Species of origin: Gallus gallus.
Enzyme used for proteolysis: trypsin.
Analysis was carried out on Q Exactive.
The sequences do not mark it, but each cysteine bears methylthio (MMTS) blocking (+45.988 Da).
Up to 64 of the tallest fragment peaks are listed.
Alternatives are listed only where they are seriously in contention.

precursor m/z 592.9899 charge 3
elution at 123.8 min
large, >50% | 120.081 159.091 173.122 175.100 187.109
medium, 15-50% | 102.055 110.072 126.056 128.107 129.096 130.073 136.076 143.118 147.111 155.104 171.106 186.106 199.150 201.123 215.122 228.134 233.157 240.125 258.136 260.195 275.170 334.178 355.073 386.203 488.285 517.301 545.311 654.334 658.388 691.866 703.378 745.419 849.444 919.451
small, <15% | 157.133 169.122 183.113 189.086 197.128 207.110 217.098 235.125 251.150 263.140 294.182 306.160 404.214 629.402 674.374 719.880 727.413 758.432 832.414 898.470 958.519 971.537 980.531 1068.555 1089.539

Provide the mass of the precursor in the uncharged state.
First m/z − 1.00728, then × 3: 1775.948 Da.

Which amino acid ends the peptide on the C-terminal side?
Residue: lysine (K).

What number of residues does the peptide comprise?
Number of residues: 16.

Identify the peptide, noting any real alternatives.
* VTPPPPVGLSEWIEQK: secure

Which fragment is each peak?
159.09 = imm W, 147.11 = y(1), 201.12 = b(2), 703.38 = y(5), 919.45 = y(7), 386.20 = y(3)-H2O, 517.30 = y(4), 691.87 = y(12)^2+, 102.06 = imm E, 745.42 = b(8), 275.17 = y(2), 488.29 = PPPPV internal, 1089.54 = y(9), 404.21 = y(3), 832.41 = y(6), 727.41 = b(8)-H2O, 183.11 = b(2)-H2O, 294.18 = PPV internal

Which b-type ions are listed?
b2 and b8.

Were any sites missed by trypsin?
Missed cleavages: none.